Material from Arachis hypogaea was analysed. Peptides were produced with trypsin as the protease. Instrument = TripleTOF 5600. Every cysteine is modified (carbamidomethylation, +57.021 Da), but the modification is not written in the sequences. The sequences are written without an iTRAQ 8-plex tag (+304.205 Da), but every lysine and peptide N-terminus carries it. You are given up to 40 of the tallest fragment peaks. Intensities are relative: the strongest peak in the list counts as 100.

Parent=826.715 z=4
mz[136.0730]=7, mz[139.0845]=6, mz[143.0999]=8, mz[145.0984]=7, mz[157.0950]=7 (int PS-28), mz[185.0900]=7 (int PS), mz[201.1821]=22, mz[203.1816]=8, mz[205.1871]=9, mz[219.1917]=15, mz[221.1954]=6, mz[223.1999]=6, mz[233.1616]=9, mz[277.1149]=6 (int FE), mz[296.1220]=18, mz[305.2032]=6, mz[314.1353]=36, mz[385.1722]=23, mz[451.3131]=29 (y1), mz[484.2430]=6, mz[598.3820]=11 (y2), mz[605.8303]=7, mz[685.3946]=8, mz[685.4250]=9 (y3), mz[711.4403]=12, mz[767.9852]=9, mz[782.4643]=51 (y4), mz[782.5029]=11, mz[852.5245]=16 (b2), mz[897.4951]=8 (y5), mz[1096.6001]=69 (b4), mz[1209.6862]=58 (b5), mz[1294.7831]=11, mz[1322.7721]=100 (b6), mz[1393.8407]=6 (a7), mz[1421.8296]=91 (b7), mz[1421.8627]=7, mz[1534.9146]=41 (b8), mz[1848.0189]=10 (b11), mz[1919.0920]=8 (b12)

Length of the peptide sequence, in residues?
It has 21 residues.

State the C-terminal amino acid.
K, lysine.

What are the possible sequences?
KDEDLLVLPTDAVLFEDPSFK
Posterior probability: 99%

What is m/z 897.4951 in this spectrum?
Identity of m/z 897.4951: y5 - the last 5 residues (DPSFK), charge 1+.